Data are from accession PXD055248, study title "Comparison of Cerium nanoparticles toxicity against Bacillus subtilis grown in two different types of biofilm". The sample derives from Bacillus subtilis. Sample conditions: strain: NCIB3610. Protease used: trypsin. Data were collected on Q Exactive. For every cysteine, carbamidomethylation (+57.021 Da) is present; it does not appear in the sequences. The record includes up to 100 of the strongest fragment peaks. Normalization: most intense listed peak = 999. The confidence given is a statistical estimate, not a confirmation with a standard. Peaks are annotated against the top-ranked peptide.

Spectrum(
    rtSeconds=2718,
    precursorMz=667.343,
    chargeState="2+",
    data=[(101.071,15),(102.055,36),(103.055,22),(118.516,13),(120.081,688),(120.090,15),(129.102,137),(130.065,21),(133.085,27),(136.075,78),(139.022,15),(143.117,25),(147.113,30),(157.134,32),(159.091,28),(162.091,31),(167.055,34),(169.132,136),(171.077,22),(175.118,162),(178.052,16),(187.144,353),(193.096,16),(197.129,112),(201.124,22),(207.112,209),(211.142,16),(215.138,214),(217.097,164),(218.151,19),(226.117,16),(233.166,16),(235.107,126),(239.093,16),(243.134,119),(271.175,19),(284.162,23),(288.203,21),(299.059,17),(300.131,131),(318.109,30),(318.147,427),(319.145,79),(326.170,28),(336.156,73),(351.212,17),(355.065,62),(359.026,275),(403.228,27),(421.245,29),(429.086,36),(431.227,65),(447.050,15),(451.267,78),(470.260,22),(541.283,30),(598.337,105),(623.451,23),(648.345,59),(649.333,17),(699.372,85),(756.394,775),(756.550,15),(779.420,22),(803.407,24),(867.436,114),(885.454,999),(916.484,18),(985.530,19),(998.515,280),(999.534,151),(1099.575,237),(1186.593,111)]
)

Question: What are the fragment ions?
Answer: 175.118 is y1 +R, 288.203 is y2 +L, 451.267 is y3 +Y, 598.337 is y4 +F, 699.372 is y5 +T, 756.394 is y6 +G, 885.454 is y7 +E, 998.515 is y8 +I, 1099.575 is y9 +T, 1186.593 is y10 +S, 235.107 is b2 +FS, 336.156 is b3 +T, 271.175 is y2-17, 867.436 is y7-18, 541.283 is y9-18^2, 217.097 is b2-18, 318.147 is b3-18, 431.227 is b4-18, 207.112 is a2, 187.144 is int. TI-28, 197.129 is int. TI-18, 215.138 is int. TI, 243.134 is int. IE, 102.055 is imm(E), 120.081 is imm(F), 136.075 is imm(Y)

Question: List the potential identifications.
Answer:
  FSTIEGTFYLR [very high, 99%]

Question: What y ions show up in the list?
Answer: y1, y2, y3, y4, y5, y6, y7, y8, y9 and y10.

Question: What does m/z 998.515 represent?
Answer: The peak at m/z 998.515 is y8: the last 8 residues (IEGTFYLR), charge 1+.

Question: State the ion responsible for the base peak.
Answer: For m/z 885.454, the assignment is y7: the last 7 residues (EGTFYLR), charge 1+.

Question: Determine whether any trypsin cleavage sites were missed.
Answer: It has none.